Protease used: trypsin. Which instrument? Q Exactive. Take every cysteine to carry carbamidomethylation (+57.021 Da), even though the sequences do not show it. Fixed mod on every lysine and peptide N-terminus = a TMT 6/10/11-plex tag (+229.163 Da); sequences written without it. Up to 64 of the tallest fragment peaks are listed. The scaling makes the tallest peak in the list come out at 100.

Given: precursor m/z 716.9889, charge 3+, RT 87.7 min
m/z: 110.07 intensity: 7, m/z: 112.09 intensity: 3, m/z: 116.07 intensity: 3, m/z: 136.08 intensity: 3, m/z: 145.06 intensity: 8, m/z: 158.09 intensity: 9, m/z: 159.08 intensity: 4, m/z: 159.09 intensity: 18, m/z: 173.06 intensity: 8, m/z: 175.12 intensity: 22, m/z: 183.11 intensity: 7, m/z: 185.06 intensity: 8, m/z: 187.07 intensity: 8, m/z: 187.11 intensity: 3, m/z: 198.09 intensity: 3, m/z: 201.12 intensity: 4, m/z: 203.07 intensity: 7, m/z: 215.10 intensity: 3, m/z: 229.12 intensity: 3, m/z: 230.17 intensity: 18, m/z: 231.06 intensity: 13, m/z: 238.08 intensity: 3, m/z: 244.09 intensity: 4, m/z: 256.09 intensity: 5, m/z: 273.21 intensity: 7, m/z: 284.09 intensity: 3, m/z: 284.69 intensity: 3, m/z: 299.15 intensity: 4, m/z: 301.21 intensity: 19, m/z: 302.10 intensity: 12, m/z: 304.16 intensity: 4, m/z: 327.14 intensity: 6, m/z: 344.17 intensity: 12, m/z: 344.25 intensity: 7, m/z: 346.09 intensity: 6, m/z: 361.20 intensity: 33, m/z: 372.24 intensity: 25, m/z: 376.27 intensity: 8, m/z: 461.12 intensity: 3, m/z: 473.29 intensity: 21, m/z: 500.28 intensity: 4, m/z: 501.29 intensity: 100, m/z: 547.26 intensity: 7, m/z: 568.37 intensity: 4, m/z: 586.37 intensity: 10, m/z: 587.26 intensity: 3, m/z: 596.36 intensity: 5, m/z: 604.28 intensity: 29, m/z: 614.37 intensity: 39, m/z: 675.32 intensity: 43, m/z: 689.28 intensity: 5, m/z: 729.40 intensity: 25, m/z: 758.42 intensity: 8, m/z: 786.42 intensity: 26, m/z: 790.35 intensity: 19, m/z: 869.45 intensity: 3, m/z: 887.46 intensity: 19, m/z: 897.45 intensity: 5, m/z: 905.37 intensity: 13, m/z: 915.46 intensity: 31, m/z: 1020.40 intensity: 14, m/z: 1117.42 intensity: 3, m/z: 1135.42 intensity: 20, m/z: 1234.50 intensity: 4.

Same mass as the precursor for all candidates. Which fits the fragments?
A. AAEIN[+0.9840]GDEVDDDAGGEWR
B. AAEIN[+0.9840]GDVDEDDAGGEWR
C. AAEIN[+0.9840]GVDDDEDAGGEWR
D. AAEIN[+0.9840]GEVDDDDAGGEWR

D, AAEIN[+0.9840]GEVDDDDAGGEWR. b and y ion matches: 14 for A, 13 for B, 12 for C and 17 for D.

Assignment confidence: secure, 99%
Fragment assignments: y1 +R 175.12; y2 +W 361.20; y4 +GE 547.26; y5 +G 604.28; y6 +A 675.32; y7 +D 790.35; y8 +D 905.37; y9 +D 1020.40; y10 +D 1135.42; y11 +V 1234.50; b1 +A 301.21; b2 +A 372.24; b3 +E 501.29; b4 +I 614.37; b5 +N[+0.9840] 729.40; b6 +G 786.42; b7 +E 915.46; y1-NH3 158.09; y2-NH3 344.17; y5-NH3 587.26; y10-H2O 1117.42; b4-H2O 596.36; b7-H2O 897.45; a1 273.21; a2 344.25; a3 473.29; a4 586.37; a6 758.42; a7 887.46; N[+0.9840]G-CO internal 145.06; GE-CO internal 159.08; N[+0.9840]G internal 173.06; GE internal 187.07; VD-CO internal 187.11; IN[+0.9840]-CO internal 201.12; DD-CO internal 203.07; VD internal 215.10; IN[+0.9840] internal 229.12; DD internal 231.06; DAG internal 244.09; N[+0.9840]GE-H2O internal 284.09; N[+0.9840]GE internal 302.10; DDD internal 346.09; DDDD internal 461.12; immonium R-NH3 112.09; immonium W 159.09; tag ion 230.17